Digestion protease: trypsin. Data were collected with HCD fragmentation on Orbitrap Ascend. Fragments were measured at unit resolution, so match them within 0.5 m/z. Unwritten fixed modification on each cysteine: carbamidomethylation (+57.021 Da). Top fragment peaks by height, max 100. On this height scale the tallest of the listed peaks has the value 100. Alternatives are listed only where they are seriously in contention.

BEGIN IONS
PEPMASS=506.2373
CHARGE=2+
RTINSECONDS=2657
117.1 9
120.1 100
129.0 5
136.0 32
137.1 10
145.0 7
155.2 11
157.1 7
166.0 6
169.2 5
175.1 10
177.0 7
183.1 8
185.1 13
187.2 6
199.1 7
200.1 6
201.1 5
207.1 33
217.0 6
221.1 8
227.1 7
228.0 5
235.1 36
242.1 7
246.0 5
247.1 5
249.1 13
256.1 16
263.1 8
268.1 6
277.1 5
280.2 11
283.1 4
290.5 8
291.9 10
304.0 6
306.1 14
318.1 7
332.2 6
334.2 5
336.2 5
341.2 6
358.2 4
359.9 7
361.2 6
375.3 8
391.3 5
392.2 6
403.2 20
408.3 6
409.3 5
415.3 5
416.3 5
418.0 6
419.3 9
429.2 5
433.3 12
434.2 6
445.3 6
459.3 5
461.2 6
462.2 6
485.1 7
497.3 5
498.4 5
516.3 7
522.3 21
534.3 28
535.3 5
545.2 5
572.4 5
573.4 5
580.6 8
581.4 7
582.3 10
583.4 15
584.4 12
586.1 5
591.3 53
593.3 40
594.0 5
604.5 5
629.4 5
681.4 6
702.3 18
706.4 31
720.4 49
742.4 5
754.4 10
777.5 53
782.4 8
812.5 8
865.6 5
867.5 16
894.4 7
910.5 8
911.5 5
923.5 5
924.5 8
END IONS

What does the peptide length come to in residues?
A total of 9 residues.

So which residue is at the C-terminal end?
Lysine (K)

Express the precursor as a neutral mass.
The calculation (m/z − 1.00728) × 2 returns 1010.460 Da.

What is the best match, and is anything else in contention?
SGFEGMFTK(+8) (99%)

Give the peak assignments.
120.1 immonium F
591.3 y5
720.4 y6
534.3 y4
403.2 y3
702.3 y6-H2O
867.5 y7
256.1 y2
155.2 y1
117.1 a2
924.5 y8
145.0 b2
516.3 y4-H2O
535.3 y4 isotope

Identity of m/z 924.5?
Identity of m/z 924.5: y8 - the last 8 residues (GFEGMFTK), charge 1+.

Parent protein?
E3 SUMO-protein ligase RanBP2 (RANBP2, P49792), residues 1597 to 1605.

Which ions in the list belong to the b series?
b2.

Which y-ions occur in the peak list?
y1, y2, y3, y4, y5, y6, y7 and y8.